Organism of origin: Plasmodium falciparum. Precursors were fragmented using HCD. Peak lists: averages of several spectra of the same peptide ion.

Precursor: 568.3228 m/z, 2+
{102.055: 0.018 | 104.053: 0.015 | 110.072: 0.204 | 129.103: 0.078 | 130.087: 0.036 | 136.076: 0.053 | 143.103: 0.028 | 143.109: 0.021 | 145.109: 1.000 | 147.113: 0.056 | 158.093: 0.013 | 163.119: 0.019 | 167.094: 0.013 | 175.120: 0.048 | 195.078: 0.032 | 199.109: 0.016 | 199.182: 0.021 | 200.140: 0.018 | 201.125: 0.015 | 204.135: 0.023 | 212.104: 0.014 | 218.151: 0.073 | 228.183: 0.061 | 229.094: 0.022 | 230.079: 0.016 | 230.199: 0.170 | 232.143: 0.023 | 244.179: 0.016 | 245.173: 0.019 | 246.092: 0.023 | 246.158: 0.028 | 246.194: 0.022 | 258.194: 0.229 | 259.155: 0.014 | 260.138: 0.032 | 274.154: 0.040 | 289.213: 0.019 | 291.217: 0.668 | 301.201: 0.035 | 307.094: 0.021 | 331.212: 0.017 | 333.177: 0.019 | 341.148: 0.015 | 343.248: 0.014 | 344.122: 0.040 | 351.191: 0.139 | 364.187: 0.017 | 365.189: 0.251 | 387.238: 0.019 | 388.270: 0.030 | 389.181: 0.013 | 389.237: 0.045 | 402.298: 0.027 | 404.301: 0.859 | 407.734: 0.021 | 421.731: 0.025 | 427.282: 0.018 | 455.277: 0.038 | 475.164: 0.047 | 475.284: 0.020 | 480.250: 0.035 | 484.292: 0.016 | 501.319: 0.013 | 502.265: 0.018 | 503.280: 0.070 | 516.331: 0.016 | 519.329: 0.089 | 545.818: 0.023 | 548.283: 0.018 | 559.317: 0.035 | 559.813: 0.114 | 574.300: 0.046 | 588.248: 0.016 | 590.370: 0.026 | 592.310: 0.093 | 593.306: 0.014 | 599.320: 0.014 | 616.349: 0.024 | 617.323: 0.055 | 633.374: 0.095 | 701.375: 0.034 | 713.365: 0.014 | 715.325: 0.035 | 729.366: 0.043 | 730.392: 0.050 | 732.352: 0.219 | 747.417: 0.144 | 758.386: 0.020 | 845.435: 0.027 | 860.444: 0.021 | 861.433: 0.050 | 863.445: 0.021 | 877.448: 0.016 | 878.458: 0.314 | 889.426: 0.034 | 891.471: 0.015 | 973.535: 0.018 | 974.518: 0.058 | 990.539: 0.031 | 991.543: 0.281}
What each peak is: 291.22 [y1 +K(+144.10)], 404.30 [y2 +L], 519.33 [y3 +D], 633.37 [y4 +N], 747.42 [y5 +N], 878.46 [y6 +M], 258.19 [b1 +(+144.10)-I], 389.24 [b2 +M], 503.28 [b3 +N], 617.32 [b4 +N], 732.35 [b5 +D], 845.44 [b6 +L], 501.32 [y3-H2O], 616.35 [y4-NH3], 730.39 [y5-NH3], 860.44 [y6-H2O], 861.43 [y6-NH3], 715.33 [b5-NH3], 230.20 [a1], 475.28 [a3], 559.32 [p-H2O++], 559.81 [p-NH3++], 229.09 [int NN], 230.08 [int ND], 246.09 [int MN], 344.12 [int NND], 475.16 [int MNND], 104.05 [immonium M], 145.11 [intact tag]
Ranked matches:
1) (+144.10)-IMNNDLK(+144.10) | 99%
Mods: an iTRAQ 4-plex tag on the N-terminus and an iTRAQ 4-plex tag on K7
Matched intensity: 62%
Residues the ladder does not order: none